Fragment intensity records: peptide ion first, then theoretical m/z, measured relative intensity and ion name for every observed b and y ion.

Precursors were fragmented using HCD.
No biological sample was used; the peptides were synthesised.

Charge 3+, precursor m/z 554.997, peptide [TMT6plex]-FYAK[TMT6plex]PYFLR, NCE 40
175.119;94.0 y1
288.203;6.0 y2
377.239;25.0 b1
435.271;4.0 y3
484.802;100.0 b4++
526.826;7.0 y6++
533.328;4.0 b5++
540.302;18.0 b2
562.345;12.0 y7++
598.335;3.0 y4
611.339;12.0 b3
614.860;61.0 b6++
643.877;29.0 y8++
688.394;35.0 b7++
695.388;29.0 y5
744.936;16.0 b8++
968.597;2.0 b4
1052.645;2.0 y6
1123.682;2.0 y7
1286.746;2.0 y8

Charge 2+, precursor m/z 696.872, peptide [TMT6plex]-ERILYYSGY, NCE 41
182.081;100.0 y1
239.103;54.5 y2
326.135;10.9 y3
359.213;20.0 b1
371.245;32.7 b4++
452.776;47.3 b5++
489.198;1.8 y4
515.314;32.7 b2
534.308;21.8 b6++
577.824;14.6 b7++
606.335;9.1 b8++
628.398;14.6 b3
741.482;32.7 b4
904.545;38.2 b5
1034.531;10.9 y8
1067.609;7.3 b6
1154.641;3.6 b7
1211.662;3.6 b8

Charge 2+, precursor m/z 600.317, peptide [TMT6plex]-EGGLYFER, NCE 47
175.119;100.0 y1
304.162;9.0 y2
359.213;19.0 b1
416.234;9.0 b2
451.230;6.0 y3
473.256;68.0 b3
586.340;58.0 b4
614.293;4.0 y4
749.403;16.0 b5
784.399;2.0 y6
841.420;10.0 y7
896.472;1.0 b6

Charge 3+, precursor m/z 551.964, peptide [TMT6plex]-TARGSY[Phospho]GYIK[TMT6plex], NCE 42
245.184;3.0 y2++
279.682;31.0 b3++
308.192;8.0 b4++
331.218;12.0 b1
351.708;13.0 b5++
376.276;100.0 y1
402.255;15.0 b2
473.223;5.0 b6++
489.360;53.0 y2
501.734;13.0 b7++
558.356;4.0 b3
583.266;20.0 b8++
615.378;1.0 b4
626.818;3.0 y8++
639.808;7.0 b9++
652.423;11.0 y3
662.337;4.0 y9++
702.410;1.0 b5
952.474;3.0 y5
1002.461;2.0 b7
1039.506;4.0 y6
1096.528;4.0 y7
1165.524;4.0 b8
1278.608;2.0 b9

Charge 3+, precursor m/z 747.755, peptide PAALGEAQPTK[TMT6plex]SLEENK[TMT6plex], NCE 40
169.097;85.0 b2
240.134;100.0 b3
353.218;5.0 b4
376.276;32.0 y1
410.240;2.0 b5
490.319;17.0 y2
539.282;4.0 b6
610.320;4.0 b7
619.361;14.0 y3
653.393;6.0 y7++
703.916;6.0 y8++
748.404;41.0 y4
752.443;62.0 y9++
816.472;6.0 y10++
835.431;2.0 b9
851.991;9.0 y11++
861.488;10.0 y5
916.512;2.0 y12++
945.023;17.0 y13++
948.520;19.0 y6
1001.565;6.0 y14++
1037.083;4.0 y15++
1503.878;5.0 y9

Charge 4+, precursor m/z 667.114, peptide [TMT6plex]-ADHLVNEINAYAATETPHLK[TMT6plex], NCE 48
277.150;47.0 b3++
301.207;6.0 b1
313.713;16.0 y3++
333.692;30.0 b4++
362.239;6.0 y4++
376.276;39.0 y1
383.226;8.0 b5++
416.234;85.0 b2
440.248;17.0 b6++
489.360;42.0 y2
504.769;15.0 b7++
553.293;100.0 b3
561.311;2.0 b8++
618.333;3.0 b9++
626.419;15.0 y3
653.851;2.0 b10++
666.377;19.0 b4
723.471;26.0 y4
765.446;7.0 b5
824.519;2.0 y5
879.489;3.0 b6
953.562;1.0 y6
1008.531;1.0 b7
1054.609;2.0 y7

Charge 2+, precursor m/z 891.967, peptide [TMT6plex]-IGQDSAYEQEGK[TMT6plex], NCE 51
343.254;59.0 b1
376.276;17.0 y1
400.276;39.0 b2
433.297;30.0 y2
528.334;24.0 b3
562.340;11.0 y3
643.361;100.0 b4
690.398;4.0 y4
730.393;36.0 b5
801.430;20.0 b6
819.441;2.0 y5
964.494;5.0 b7